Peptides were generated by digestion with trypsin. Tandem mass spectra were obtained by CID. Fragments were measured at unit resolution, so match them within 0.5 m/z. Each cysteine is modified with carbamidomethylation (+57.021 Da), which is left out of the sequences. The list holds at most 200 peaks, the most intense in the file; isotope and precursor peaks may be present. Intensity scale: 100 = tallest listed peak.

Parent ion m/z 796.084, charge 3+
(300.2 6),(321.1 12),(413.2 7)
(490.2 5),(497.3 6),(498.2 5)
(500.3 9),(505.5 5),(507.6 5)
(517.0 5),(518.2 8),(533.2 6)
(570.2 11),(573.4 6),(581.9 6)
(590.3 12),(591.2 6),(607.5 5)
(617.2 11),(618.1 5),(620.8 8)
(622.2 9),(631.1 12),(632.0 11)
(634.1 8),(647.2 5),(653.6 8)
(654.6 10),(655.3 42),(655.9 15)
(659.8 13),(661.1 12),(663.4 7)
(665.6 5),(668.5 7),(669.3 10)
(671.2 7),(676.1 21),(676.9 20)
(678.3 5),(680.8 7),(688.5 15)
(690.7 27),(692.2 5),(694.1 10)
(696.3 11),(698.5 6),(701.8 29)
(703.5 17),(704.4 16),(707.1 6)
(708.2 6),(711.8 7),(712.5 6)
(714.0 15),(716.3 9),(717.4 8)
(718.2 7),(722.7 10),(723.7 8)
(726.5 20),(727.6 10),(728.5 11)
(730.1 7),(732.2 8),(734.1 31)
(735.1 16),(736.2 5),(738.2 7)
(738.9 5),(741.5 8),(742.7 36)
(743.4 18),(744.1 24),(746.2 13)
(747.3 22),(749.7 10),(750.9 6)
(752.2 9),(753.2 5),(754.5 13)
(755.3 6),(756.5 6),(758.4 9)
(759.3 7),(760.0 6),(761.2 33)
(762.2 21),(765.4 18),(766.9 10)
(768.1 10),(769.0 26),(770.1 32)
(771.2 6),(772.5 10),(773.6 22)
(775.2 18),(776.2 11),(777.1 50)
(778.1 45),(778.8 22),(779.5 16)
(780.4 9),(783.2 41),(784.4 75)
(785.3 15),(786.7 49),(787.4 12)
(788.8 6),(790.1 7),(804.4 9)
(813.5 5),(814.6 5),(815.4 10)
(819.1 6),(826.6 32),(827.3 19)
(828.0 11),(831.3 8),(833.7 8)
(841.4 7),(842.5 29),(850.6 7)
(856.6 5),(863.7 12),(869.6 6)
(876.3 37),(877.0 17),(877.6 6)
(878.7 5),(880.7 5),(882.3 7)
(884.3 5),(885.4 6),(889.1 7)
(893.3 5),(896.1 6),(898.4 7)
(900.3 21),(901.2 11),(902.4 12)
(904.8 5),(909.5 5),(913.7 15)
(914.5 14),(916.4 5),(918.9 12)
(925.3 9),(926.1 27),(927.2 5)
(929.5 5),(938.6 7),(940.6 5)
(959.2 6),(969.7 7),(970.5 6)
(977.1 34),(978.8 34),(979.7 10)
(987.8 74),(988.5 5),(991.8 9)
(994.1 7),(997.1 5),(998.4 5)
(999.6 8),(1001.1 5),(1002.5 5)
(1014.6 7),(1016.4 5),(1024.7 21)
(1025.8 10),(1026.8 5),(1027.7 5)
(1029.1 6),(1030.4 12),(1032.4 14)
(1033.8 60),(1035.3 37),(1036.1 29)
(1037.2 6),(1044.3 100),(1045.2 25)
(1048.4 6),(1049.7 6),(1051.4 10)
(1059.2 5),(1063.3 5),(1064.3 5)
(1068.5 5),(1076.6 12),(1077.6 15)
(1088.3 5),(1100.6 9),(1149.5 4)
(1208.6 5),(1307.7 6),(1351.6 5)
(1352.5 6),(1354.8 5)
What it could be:
* DAIIFTHPPAGSFNNTGLVISSK (99%)
PTMs: none; Monoisotopic mass: 2385.2329 Da; Measured neutral mass: 2385.230 Da
Assigned peaks: 1044.3 y20++, 987.8 y19++, 1033.8 b20++, 977.1 b19++, 734.1 y21+++, 842.5 b16++, 703.5 y7, 1032.4 y10, 863.7 y17++, 321.1 y3, 590.3 y11++, 804.4 y8, 1100.6 y21++, 634.1 y12++, 413.2 b4, 300.2 b3, 1354.8 b13